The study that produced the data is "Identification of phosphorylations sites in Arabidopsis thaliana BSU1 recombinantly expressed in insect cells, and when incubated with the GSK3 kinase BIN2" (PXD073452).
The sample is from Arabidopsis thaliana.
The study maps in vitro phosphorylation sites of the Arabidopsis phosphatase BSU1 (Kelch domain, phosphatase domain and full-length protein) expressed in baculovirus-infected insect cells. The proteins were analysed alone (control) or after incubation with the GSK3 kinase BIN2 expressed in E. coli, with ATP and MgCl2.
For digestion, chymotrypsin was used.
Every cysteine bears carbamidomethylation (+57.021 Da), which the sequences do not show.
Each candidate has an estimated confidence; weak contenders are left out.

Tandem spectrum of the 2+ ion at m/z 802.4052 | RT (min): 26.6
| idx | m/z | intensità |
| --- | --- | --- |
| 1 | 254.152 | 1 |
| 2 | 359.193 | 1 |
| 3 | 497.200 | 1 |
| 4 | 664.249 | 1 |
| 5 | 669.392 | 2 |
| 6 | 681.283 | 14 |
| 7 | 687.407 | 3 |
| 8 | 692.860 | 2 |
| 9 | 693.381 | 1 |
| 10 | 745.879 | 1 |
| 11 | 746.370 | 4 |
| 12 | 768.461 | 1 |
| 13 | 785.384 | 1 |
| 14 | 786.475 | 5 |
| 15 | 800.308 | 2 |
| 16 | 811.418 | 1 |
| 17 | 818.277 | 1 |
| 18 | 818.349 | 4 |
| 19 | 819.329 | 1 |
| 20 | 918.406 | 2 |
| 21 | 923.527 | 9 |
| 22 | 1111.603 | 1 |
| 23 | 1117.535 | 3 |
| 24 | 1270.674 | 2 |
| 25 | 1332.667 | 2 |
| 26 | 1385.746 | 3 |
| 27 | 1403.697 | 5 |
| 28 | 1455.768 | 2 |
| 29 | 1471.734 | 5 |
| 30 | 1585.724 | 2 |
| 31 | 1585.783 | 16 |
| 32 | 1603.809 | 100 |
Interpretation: ISASKSIVHPSYNSN (99%)
Mods: none | Formula: C69H110N20O24 | Calculated mass: 1602.8002 Da | Mass error: -2.7 ppm | Intensity explained: 81% | Cleavages seen: 12 of 14 | From protein: Serine protease 1 (PRSS1, P00760) | Position in protein: 88-102 | Taxon: Bos taurus | Cleavage: one end was not made by the enzyme
Fragment assignments: y4 at 497.200, y6 at 681.283, y7 at 818.349, y10 at 1117.535, y12 at 1332.667, y13 at 1403.697, y14^2 at 745.879, b4 at 359.193, b7 at 687.407, b8 at 786.475, b9 at 923.527, b12 at 1270.674, b13^2 at 692.860, b14 at 1471.734, y6-NH3 at 664.249, b3-H2O at 254.152, b7-H2O at 669.392, b8-H2O at 768.461, precursor at 1603.809